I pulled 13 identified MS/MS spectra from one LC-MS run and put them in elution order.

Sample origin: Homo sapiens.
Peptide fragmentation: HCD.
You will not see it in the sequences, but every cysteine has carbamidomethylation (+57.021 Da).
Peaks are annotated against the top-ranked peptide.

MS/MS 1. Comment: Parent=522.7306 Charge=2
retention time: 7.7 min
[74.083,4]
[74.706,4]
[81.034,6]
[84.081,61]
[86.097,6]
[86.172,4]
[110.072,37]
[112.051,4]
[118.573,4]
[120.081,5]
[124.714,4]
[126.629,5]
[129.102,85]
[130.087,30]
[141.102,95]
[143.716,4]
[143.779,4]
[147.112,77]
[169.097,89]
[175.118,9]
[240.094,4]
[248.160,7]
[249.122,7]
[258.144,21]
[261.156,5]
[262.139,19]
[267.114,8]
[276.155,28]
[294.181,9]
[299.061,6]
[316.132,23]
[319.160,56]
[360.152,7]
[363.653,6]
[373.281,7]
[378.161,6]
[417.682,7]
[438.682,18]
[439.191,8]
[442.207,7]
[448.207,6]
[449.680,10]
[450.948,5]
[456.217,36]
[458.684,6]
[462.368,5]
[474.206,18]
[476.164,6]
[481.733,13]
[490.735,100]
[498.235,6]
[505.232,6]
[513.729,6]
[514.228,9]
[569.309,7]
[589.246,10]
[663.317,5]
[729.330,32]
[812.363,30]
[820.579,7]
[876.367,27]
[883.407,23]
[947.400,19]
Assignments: 147.112 y1; 262.139 y2; 319.160 y3; 456.217 y4; 729.330 y6; 876.367 y7; 438.682 y7^2; 947.400 y8; 474.206 y8^2; 169.097 b2; 316.132 b3; 476.164 b4; 589.246 b5; 363.653 b6^2; 449.680 b8^2; 129.102 y1-H2O; 130.087 y1-NH3; 439.191 y4-NH3; 812.363 y7-CH4SO; 883.407 y8-CH4SO; 442.207 y8-CH4SO^2; 141.102 a2; 490.735 prec-CH4SO^2; 513.729 prec-H2O^2; 84.081 K-NH3 immonium; 86.097 L/I immonium; 110.072 H immonium
Candidate: PAM(ox)CIHGDK
Estimated probability: 99%
Runners-up: none
Matched intensity: 79%

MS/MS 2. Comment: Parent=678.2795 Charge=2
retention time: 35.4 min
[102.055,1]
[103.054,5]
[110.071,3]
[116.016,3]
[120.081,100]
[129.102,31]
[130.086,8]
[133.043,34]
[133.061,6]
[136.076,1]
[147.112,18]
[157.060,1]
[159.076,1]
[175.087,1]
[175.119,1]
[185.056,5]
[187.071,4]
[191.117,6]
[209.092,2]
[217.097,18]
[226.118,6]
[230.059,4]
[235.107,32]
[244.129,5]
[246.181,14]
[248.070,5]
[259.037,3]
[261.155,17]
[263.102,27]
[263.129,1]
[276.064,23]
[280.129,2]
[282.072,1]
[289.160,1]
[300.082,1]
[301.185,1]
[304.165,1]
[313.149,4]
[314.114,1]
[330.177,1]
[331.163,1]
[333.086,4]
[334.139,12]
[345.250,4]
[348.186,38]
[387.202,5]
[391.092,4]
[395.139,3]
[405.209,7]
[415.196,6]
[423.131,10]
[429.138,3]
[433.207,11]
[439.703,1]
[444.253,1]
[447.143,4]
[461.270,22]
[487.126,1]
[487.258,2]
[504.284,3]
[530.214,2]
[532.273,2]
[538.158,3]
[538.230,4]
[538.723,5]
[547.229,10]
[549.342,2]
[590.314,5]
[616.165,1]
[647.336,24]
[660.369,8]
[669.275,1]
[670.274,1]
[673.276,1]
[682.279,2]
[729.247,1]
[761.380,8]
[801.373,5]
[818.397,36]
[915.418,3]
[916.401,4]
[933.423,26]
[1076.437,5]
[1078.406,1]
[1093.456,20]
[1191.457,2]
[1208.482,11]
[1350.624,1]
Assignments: 147.112 y1; 261.155 y2; 348.186 y3; 461.270 y4; 590.314 y5; 647.336 y6; 761.380 y7; 818.397 y8; 933.423 y9; 1093.456 y10; 547.229 y10^2; 1208.482 y11; 263.102 b2; 423.131 b3; 538.158 b4; 129.102 y1-H2O; 130.086 y1-NH3; 244.129 y2-NH3; 330.177 y3-H2O; 331.163 y3-NH3; 801.373 y8-NH3; 915.418 y9-H2O; 916.401 y9-NH3; 1076.437 y10-NH3; 538.230 y10-H2O^2; 538.723 y10-NH3^2; 235.107 a2; 395.139 a3; 669.275 prec-H2O^2; 159.076 int. GE-CO; 187.071 int. GE; 248.070 int. DC-CO; 276.064 int. DC; 333.086 int. CDG; 391.092 int. DCD; 102.055 E immonium; 120.081 F immonium; 133.043 C(cam) immonium
Candidate: FDCDGNGELSNK
Estimated probability: 99%
Runners-up: none
Matched intensity: 76%

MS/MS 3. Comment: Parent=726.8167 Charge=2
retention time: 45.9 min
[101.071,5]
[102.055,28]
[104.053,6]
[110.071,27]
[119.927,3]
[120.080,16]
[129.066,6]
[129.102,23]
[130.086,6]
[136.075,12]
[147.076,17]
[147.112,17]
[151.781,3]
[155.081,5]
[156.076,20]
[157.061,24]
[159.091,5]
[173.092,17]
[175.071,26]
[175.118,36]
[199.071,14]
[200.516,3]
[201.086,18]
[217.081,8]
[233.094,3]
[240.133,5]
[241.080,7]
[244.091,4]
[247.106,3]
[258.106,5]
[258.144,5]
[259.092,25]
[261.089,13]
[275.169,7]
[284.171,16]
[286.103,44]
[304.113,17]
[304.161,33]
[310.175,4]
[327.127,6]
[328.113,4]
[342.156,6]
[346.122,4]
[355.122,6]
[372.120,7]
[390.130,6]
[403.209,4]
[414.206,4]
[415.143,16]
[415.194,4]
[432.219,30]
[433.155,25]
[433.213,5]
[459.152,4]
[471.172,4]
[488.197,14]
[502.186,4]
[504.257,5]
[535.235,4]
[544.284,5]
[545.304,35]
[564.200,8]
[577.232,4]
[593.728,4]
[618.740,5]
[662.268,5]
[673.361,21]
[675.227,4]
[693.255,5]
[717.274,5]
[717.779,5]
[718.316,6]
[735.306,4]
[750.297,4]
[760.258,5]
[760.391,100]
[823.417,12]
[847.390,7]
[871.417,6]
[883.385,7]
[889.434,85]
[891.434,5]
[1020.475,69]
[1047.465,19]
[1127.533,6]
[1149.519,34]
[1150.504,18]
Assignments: 175.118 y1; 304.161 y2; 432.219 y3; 545.304 y4; 673.361 y5; 760.391 y6; 889.434 y7; 1020.475 y8; 1149.519 y9; 175.071 b2; 304.113 b3; 433.155 b4; 564.200 b5; 414.206 y3-H2O; 415.194 y3-NH3; 871.417 y7-H2O; 157.061 b2-H2O; 286.103 b3-H2O; 415.143 b4-H2O; 675.227 b6-H2O; 147.076 a2; 199.071 int. SE-H2O; 217.081 int. SE; 233.094 int. EM-CO; 241.080 int. EE-H2O; 258.106 int. QE; 259.092 int. EE; 261.089 int. EM; 328.113 int. SEE-H2O; 346.122 int. SEE; 372.120 int. EEM-H2O; 390.130 int. EEM; 101.071 Q immonium; 102.055 E immonium; 104.053 M immonium
Candidate: SSEEMESQLQER
Estimated probability: 99%
Runners-up: none
Matched intensity: 65%

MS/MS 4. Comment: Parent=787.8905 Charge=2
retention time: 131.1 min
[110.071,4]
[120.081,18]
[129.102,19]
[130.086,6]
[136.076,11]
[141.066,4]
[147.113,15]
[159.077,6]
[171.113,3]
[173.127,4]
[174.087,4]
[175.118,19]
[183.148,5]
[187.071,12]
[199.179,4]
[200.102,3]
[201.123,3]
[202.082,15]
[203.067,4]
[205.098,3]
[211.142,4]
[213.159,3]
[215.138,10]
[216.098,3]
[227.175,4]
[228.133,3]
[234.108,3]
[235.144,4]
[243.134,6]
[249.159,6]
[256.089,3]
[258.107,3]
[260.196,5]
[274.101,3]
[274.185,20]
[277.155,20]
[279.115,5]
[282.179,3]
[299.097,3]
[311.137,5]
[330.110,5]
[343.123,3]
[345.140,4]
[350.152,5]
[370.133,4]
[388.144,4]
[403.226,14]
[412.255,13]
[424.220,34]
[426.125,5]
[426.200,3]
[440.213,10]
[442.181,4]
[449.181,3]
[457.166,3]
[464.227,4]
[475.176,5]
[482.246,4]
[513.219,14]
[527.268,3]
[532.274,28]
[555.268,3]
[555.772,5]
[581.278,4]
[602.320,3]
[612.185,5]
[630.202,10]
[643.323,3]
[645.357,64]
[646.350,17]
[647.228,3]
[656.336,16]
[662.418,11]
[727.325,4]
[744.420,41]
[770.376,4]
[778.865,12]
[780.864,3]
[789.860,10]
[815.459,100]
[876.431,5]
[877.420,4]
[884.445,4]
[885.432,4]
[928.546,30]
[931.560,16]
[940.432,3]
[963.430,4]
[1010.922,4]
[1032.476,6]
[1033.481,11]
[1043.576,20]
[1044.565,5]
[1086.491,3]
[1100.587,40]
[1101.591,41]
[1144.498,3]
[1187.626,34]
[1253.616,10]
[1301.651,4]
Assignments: 175.118 y1; 274.185 y2; 403.226 y3; 532.274 y4; 645.357 y5; 744.420 y6; 815.459 y7; 928.546 y8; 1043.576 y9; 1100.587 y10; 1187.626 y11; 1301.651 y12; 187.071 b2; 274.101 b3; 388.144 b4; 475.176 b5; 647.228 b7; 256.089 b3-H2O; 370.133 b4-H2O; 457.166 b5-H2O; 630.202 b7-NH3; 159.077 a2; 171.113 int. AV; 174.087 int. SN-CO; 202.082 int. SN; 203.067 int. DS; 213.159 int. VI; 215.138 int. IE-CO; 243.134 int. IE; 1101.591 y10 13C
Candidate: ADSNSGDIAVIEEVR
Estimated probability: 90%
Runners-up: none
Matched intensity: 54%

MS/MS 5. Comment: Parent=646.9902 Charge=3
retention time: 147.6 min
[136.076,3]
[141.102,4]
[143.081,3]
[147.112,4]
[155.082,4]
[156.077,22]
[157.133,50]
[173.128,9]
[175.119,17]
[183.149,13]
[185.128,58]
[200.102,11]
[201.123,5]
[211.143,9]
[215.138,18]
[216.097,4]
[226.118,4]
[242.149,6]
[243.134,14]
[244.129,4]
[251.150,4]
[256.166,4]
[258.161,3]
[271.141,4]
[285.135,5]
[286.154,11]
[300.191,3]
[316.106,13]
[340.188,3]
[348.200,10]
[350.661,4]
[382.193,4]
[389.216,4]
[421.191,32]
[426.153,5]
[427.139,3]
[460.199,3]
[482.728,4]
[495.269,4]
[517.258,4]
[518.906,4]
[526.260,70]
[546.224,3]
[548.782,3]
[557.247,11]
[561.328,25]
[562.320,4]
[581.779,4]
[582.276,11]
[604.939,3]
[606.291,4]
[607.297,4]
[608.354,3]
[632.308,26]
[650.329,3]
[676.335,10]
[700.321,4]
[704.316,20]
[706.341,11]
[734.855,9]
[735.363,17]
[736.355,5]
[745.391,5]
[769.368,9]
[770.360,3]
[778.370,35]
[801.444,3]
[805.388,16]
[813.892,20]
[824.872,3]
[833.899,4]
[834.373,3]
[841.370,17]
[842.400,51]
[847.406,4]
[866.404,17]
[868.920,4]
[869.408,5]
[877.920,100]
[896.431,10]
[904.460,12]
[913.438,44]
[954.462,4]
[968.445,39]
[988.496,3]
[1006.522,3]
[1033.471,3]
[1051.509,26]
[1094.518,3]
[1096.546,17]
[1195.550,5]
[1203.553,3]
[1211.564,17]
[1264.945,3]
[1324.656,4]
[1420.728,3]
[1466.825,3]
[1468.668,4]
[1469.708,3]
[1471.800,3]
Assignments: 175.119 y1; 676.335 y5; 805.388 y6; 968.445 y7; 1096.546 y8; 548.782 y8^2; 1211.564 y9; 606.291 y9^2; 1324.656 y10; 706.341 y11^2; 734.855 y12^2; 778.370 y13^2; 813.892 y14^2; 842.400 y15^2; 877.920 y16^2; 913.438 y17^2; 185.128 b2; 256.166 b3; 632.308 b13^2; 769.368 y13-H2O^2; 833.899 y15-NH3^2; 868.920 y16-H2O^2; 869.408 y16-NH3^2; 157.133 a2; 143.081 int. AA; 173.128 int. SL-CO; 200.102 int. AAG; 201.123 int. SL; 216.097 int. GAS; 244.129 int. DK; 271.141 int. AAGA; 136.076 Y immonium
Candidate: LAAGASGSLDKYEDCLIR
Estimated probability: 99%
Runners-up: none
Matched intensity: 52%

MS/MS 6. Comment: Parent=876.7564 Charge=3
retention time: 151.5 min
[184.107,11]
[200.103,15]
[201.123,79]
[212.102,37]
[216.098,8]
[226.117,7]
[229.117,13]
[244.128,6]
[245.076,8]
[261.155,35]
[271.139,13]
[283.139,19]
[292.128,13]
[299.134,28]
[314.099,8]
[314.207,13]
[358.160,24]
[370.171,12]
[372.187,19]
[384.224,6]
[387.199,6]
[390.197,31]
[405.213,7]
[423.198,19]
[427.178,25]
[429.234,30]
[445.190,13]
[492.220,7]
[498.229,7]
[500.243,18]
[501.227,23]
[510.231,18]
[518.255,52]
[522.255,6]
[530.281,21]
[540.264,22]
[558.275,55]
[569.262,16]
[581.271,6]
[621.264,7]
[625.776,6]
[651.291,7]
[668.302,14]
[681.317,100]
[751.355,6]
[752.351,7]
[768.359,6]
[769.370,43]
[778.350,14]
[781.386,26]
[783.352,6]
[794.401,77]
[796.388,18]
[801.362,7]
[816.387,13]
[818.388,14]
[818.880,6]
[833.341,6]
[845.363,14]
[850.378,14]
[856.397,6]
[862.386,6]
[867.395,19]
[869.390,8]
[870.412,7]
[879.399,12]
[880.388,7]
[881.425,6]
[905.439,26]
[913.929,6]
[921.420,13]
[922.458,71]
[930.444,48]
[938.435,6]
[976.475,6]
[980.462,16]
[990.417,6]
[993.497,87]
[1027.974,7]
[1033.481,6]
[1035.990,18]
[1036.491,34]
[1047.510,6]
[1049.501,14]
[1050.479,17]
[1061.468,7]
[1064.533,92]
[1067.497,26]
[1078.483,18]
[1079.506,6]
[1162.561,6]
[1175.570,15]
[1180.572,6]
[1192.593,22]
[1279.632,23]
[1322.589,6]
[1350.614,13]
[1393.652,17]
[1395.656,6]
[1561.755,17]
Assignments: 261.155 y2; 390.197 y3; 518.255 y4; 681.317 y5; 794.401 y6; 922.458 y7; 993.497 y8; 1064.533 y9; 1192.593 y10; 1279.632 y11; 1561.755 y14; 781.386 y14^2; 930.444 y17^2; 1035.990 y19^2; 201.123 b2; 314.207 b3; 429.234 b4; 558.275 b5; 769.370 b7; 980.462 b9; 1067.497 b10; 244.128 y2-NH3; 372.187 y3-H2O; 500.243 y4-H2O; 501.227 y4-NH3; 905.439 y7-NH3; 976.475 y8-NH3; 1047.510 y9-NH3; 1175.570 y10-NH3; 816.387 y15-NH3^2; 540.264 b5-H2O; 751.355 b7-H2O; 1050.479 b10-NH3; 530.281 a5; 184.107 int. PN-CO; 200.103 int. QA; 212.102 int. PN; 216.098 int. SQ; 229.117 int. LD; 245.076 int. DE; 271.139 int. QAA; 283.139 int. PAN; 292.128 int. YQ; 299.134 int. PNS; 358.160 int. LDE; 370.171 int. NSPA; 384.224 int. AAQL; 405.213 int. QLY; 423.198 int. PNPN; 498.229 int. PANSQ; 510.231 int. PNPNS; 569.262 int. PANSQA; 1036.491 y19^2 13C
Candidate: SLLDEPNPNSPANSQAAQLYQENK
Estimated probability: 99%
Runners-up: none
Matched intensity: 77%

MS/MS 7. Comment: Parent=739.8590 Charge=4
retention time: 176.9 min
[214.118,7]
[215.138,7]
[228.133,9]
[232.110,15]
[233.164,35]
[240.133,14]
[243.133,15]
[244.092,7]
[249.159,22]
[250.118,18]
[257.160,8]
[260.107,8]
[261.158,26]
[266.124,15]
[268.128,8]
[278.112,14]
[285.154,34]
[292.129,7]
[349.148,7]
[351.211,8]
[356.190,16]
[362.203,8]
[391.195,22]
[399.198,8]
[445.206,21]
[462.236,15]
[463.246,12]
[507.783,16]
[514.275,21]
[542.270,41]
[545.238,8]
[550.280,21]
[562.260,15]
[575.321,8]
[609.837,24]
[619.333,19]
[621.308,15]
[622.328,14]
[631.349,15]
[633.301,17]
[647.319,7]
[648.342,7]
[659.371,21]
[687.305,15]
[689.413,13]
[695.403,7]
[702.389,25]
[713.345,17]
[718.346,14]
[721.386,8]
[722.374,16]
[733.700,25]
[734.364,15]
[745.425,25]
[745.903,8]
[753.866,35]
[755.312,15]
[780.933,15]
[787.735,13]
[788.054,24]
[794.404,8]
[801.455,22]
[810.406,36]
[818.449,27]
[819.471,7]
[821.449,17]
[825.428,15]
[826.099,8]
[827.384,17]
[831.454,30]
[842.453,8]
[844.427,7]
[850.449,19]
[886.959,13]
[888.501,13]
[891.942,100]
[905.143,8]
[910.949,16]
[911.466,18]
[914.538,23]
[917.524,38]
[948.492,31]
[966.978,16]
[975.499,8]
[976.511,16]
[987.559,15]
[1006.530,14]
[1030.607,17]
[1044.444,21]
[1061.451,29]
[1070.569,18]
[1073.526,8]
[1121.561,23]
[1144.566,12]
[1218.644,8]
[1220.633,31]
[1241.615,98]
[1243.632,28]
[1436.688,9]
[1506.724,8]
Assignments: 362.203 y3; 463.246 y4; 550.280 y5; 713.345 y6; 827.384 y7; 1073.526 y9; 1144.566 y10; 1241.615 y11; 621.308 y11^2; 718.346 y13^2; 1506.724 y14; 753.866 y14^2; 810.406 y15^2; 891.942 y16^2; 948.492 y17^2; 285.154 b3; 399.198 b4; 562.260 b5; 633.301 b6; 1061.451 b10; 268.128 b3-NH3; 545.238 b5-NH3; 687.305 b7-NH3; 1044.444 b10-NH3; 257.160 a3; 266.124 int. AGH; 349.148 int. NYA; 356.190 int. NQI
Candidate: NAVNYAADNQIYIAGHPAFVNYSTSQK
Estimated probability: 99%
Runners-up: none
Matched intensity: 35%

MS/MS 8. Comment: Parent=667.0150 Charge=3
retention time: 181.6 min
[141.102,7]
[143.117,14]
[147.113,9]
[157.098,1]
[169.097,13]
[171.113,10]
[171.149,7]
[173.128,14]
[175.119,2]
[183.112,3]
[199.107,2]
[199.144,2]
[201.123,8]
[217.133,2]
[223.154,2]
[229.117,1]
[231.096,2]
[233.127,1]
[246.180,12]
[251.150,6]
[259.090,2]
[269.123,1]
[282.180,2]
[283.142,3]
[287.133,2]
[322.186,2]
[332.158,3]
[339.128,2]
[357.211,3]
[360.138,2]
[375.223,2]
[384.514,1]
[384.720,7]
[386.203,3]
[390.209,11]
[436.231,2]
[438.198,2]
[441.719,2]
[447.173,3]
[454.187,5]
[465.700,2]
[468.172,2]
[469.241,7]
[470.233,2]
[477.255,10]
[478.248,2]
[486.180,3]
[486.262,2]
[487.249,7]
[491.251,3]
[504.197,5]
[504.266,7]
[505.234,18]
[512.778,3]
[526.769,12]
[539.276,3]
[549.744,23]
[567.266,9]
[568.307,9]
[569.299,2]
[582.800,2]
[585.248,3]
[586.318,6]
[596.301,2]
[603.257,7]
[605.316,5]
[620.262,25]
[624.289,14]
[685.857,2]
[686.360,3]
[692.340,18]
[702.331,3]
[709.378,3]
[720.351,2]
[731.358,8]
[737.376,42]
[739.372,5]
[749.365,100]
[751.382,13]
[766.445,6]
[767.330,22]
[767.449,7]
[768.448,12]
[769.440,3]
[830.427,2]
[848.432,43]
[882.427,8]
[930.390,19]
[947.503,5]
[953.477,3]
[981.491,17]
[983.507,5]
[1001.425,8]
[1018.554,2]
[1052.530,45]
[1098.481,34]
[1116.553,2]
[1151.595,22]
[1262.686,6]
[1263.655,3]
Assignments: 147.113 y1; 246.180 y2; 375.223 y3; 504.266 y4; 605.316 y5; 692.340 y6; 749.365 y7; 848.432 y8; 947.503 y9; 171.113 b2; 624.289 b6; 737.376 b7; 981.491 b9; 491.251 b9^2; 1052.530 b10; 526.769 b10^2; 1151.595 b11; 357.211 y3-H2O; 486.262 y4-H2O; 731.358 y7-H2O; 830.427 y8-H2O; 720.351 b7-NH3; 739.372 b15-H2O^2; 143.117 a2; 709.378 a7; 157.098 int. VG; 171.149 int. VV-CO; 199.144 int. VV; 201.123 int. EV-CO; 223.154 int. HL-CO; 229.117 int. EV; 231.096 int. TE; 251.150 int. HL; 259.090 int. EE; 322.186 int. AHL; 360.138 int. TEE; 436.231 int. NAHL; 447.173 int. STEE; 454.187 int. MNAH
Candidate: AVMNAHLPFAVVGSTEEVK
Estimated probability: 99%
Runners-up: none
Matched intensity: 53%

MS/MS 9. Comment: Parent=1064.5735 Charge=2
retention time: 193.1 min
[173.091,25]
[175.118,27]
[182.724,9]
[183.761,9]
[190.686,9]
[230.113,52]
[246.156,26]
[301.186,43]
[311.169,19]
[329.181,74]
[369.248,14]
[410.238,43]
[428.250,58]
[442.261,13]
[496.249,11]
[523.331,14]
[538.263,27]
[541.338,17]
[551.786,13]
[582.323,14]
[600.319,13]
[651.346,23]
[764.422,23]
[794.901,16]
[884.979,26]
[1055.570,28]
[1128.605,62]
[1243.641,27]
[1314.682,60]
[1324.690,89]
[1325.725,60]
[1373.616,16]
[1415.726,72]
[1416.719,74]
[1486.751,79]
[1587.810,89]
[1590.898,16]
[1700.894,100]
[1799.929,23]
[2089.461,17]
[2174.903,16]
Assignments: 175.118 y1; 246.156 y2; 538.263 y4; 651.346 y5; 764.422 y6; 1128.605 y9; 1243.641 y10; 1314.682 y11; 1415.726 y12; 1486.751 y13; 1587.810 y14; 1700.894 y15; 173.091 b2; 230.113 b3; 329.181 b4; 428.250 b5; 541.338 b6; 1590.898 b16; 311.169 b4-H2O; 410.238 b5-H2O; 301.186 a4; 1055.570 prec-H2O^2; 369.248 int. GVVL; 1416.719 y12 13C
Candidate: TAGVVLTATADHNLLLYEAR
Estimated probability: 99%
Runners-up: none
Matched intensity: 75%

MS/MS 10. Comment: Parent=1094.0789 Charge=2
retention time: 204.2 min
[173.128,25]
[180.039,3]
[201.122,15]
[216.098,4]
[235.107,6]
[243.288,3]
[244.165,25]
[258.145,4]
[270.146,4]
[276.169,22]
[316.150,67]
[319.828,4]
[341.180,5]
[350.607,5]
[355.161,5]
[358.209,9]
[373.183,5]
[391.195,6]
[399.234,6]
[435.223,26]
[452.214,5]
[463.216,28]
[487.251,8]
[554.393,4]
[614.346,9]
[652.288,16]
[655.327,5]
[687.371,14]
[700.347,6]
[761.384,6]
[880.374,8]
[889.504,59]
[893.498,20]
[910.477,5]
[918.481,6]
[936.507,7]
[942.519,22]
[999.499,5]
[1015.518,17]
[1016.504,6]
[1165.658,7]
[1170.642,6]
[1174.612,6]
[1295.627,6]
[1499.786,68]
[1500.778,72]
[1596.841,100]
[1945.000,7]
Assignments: 244.165 y2; 358.209 y3; 487.251 y4; 687.371 y6; 942.519 y9; 1170.642 y11; 1499.786 y14; 1596.841 y15; 936.507 y17^2; 201.122 b2; 316.150 b3; 463.216 b4; 1500.778 b14; 341.180 y3-NH3; 999.499 b9-H2O; 173.128 a2; 435.223 a4; 276.169 int. FK; 391.195 int. DFK; 655.327 int. PSEIEV
Candidate: SIDFKPSEIEVGVVTVENPK
Estimated probability: 99%
Runners-up: none
Matched intensity: 69%

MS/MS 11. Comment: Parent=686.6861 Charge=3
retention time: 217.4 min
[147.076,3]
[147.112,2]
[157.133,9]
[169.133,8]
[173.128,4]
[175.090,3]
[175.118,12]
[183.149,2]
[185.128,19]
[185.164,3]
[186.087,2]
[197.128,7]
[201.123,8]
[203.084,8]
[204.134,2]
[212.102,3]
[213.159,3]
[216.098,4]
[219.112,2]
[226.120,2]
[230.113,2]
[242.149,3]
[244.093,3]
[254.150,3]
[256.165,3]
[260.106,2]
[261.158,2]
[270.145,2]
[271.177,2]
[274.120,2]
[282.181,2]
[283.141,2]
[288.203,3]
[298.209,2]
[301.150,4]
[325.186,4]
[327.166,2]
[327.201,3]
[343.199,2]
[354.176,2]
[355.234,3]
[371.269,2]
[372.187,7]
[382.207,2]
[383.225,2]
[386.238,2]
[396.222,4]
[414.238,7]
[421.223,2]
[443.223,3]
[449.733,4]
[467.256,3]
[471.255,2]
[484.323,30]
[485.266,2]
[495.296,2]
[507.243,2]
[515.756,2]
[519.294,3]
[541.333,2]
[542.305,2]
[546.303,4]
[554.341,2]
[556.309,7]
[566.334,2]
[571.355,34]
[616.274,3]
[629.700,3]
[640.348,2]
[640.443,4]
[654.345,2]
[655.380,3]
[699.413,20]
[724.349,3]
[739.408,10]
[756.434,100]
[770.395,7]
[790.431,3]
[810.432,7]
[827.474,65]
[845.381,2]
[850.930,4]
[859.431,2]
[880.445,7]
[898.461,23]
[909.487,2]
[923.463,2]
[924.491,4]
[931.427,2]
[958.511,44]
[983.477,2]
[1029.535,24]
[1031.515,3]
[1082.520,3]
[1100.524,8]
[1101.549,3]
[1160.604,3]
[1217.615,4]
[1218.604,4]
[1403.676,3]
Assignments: 175.118 y1; 288.203 y2; 484.323 y4; 571.355 y5; 699.413 y6; 756.434 y7; 827.474 y8; 958.511 y9; 1029.535 y10; 1160.604 y11; 1217.615 y12; 1403.676 y14; 185.128 b2; 256.165 b3; 343.199 b4; 414.238 b5; 485.266 b6; 556.309 b7; 655.380 b8; 770.395 b9; 898.461 b11; 1100.524 b13; 271.177 y2-NH3; 739.408 y7-NH3; 325.186 b4-H2O; 396.222 b5-H2O; 467.256 b6-H2O; 880.445 b11-H2O; 1082.520 b13-H2O; 157.133 a2; 386.238 a5; 169.133 int. PV-CO; 175.090 int. MA-CO; 185.164 int. VL-CO; 186.087 int. GQ; 197.128 int. PV; 203.084 int. MA; 212.102 int. AAS-H2O; 213.159 int. VL; 216.098 int. QS; 230.113 int. AAS; 242.149 int. AAV; 244.093 int. DAG; 260.106 int. AGM; 274.120 int. AMA; 301.150 int. AASA
Candidate: LAASAAAVDAGMAMAGQSPVLR
Estimated probability: 99%
Runners-up: none
Matched intensity: 78%

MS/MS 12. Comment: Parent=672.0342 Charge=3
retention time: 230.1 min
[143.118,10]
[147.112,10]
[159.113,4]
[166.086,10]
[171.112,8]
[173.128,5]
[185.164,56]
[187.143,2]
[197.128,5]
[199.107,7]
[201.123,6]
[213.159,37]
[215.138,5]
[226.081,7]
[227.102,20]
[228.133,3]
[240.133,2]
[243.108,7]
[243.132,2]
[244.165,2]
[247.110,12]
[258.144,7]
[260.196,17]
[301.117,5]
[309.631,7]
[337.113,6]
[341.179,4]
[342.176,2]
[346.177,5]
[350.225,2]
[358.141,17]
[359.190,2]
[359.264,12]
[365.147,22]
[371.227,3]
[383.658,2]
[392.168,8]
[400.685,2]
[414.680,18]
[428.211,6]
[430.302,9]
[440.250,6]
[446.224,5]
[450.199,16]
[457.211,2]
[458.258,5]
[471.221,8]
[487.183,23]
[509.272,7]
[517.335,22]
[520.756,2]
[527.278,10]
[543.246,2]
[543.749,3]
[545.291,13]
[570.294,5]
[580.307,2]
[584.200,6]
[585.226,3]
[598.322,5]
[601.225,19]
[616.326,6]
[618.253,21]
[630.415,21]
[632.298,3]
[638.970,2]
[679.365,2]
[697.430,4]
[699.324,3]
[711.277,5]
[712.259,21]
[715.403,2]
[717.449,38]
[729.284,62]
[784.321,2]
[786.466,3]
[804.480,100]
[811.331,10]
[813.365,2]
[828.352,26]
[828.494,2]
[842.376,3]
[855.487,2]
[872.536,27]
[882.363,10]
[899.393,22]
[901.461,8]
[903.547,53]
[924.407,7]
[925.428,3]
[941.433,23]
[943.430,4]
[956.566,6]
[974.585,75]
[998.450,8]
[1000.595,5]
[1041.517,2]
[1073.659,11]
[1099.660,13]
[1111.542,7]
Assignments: 147.112 y1; 260.196 y2; 359.264 y3; 430.302 y4; 517.335 y5; 630.415 y6; 717.449 y7; 804.480 y8; 903.547 y9; 974.585 y10; 1073.659 y11; 901.461 y17^2; 213.159 b2; 570.294 b5; 941.433 b8; 1111.542 b10; 350.225 y7-H2O^2; 786.466 y8-H2O; 956.566 y10-H2O; 924.407 b8-NH3; 185.164 a2; 143.118 int. VA-CO; 171.112 int. VA; 173.128 int. SL-CO; 199.107 int. PE-CO; 201.123 int. SL; 227.102 int. PE; 228.133 int. QV; 240.133 int. AVS-H2O; 243.108 int. NQ; 258.144 int. AVS; 342.176 int. NQV; 358.141 int. PEM; 359.190 int. SLSA; 371.227 int. LSAV; 471.221 int. ENQV; 487.183 int. PEME; 601.225 int. PEMEN; 729.284 int. PEMENQ
Candidate: VLPEMENQVAVSSLSAVIK
Estimated probability: 99%
Runners-up: none
Matched intensity: 63%

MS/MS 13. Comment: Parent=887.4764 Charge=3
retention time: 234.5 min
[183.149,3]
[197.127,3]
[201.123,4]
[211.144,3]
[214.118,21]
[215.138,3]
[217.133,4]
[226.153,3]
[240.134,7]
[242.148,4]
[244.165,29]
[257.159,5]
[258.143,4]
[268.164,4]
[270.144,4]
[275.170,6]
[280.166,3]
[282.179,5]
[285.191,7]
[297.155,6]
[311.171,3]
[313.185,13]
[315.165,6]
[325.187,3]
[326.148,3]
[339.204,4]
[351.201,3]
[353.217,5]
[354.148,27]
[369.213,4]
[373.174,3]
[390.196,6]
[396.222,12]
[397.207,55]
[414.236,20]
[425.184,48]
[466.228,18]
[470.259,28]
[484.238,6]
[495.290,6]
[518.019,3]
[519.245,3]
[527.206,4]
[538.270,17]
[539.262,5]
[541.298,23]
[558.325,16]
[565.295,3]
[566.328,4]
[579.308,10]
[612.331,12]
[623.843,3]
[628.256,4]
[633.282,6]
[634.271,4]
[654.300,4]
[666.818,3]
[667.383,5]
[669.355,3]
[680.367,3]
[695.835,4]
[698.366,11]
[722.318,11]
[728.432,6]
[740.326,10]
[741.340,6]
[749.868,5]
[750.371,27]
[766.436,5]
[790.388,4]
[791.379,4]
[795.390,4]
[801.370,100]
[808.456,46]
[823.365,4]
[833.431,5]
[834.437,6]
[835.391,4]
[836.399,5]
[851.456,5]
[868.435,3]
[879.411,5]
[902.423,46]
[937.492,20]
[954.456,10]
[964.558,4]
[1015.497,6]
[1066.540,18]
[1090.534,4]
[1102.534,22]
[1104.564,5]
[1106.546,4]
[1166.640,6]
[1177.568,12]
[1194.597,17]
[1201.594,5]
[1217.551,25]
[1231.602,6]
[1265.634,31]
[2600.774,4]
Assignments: 244.165 y2; 470.259 y4; 541.298 y5; 612.331 y6; 808.456 y8; 937.492 y9; 1066.540 y10; 1194.597 y11; 1265.634 y12; 214.118 b3; 313.185 b4; 414.236 b5; 766.436 b9; 226.153 y2-H2O; 1177.568 y11-NH3; 868.435 y17-NH3^2; 396.222 b5-H2O; 285.191 a4; 240.134 int. PAA; 242.148 int. AAV; 268.164 int. PVA; 270.144 int. TPA; 315.165 int. AAAT; 339.204 int. PVAA; 353.217 int. PAAI; 369.213 int. AVTP; 397.207 int. EPVA; 495.290 int. PAAIAA; 565.295 int. PVAAPE
Candidate: AAAVTPAAIAAATTTLAQEEPVAAPEPK
Estimated probability: 90%
Runners-up: none
Matched intensity: 40%